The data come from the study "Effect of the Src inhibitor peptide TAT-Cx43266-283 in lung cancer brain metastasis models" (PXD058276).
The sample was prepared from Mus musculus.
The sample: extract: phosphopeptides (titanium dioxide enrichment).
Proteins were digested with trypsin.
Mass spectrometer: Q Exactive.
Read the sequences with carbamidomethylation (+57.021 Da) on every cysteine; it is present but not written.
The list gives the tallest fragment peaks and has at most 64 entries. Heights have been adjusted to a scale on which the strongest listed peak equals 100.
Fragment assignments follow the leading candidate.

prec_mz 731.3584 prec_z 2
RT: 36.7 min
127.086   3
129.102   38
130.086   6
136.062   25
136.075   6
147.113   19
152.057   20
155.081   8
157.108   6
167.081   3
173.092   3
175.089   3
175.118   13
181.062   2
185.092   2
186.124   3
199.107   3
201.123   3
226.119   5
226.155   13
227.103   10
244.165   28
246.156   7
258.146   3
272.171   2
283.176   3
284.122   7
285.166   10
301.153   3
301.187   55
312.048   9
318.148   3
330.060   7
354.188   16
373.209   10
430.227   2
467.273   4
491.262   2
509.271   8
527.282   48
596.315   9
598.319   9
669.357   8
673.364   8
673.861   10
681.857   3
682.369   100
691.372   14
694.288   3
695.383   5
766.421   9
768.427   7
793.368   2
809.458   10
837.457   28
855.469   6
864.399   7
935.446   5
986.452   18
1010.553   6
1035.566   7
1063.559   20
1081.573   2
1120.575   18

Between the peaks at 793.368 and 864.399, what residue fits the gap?
The spacing comes out at 71.031. That corresponds to alanine (A), residue mass 71.037.

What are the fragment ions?
- 147.11: y1
- 244.17: y2
- 301.19: y3
- 430.23: y4
- 527.28: y5
- 598.32: y6
- 669.36: y7
- 768.43: y8
- 1010.55: y10
- 285.17: b2
- 694.29: b5
- 793.37: b6
- 864.40: b7
- 129.10: y1-H2O
- 130.09: y1-NH3
- 226.16: y2-H2O
- 283.18: y3-H2O
- 509.27: y5-H2O
- 354.19: b3-H3PO4
- 467.27: b4-H3PO4
- 596.32: b5-H3PO4
- 695.38: b6-H3PO4
- 766.42: b7-H3PO4
- 837.46: b8-H3PO4
- 1063.56: b10-H3PO4
- 1120.58: b11-H3PO4
- 682.37: precursor-H3PO4 2+
- 127.09: internal GP-CO
- 155.08: internal GP
- 199.11: internal PE-CO
- 227.10: internal PE
- 284.12: internal PEG

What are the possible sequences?
RQS[Phospho]LEVAAPEGPK
Confidence in the match: firm, 99%

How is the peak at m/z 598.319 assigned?
It is y6 at m/z 598.319: the last 6 residues (APEGPK), charge 1+.

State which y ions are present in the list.
y1, y2, y3, y4, y5, y6, y7, y8 and y10.

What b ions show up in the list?
b2, b5, b6 and b7.

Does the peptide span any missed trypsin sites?
Count: 1. Location: after R1.